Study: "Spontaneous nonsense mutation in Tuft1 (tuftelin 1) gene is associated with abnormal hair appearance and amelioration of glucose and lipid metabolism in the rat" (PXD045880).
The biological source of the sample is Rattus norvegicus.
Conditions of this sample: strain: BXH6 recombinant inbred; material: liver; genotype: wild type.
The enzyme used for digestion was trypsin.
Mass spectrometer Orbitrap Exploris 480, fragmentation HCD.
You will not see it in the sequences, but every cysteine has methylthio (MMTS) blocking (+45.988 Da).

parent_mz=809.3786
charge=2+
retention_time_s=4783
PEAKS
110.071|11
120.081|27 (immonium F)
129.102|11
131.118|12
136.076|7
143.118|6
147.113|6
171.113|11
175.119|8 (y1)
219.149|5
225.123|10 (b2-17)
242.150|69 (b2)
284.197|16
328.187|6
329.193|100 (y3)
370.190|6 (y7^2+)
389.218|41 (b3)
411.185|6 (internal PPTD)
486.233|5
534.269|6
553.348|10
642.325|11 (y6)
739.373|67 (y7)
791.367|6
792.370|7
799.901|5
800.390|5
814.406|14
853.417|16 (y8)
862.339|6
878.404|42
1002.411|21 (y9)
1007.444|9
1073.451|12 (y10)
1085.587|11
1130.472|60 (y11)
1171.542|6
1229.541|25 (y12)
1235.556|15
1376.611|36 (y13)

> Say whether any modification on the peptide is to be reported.
None.

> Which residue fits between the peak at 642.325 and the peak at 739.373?
The interval measures 97.048 and matches proline (P), residue mass 97.053.

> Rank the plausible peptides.
IQFVGACNPPTDPGR
Confidence in the match: high, 99%

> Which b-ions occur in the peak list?
b2 and b3.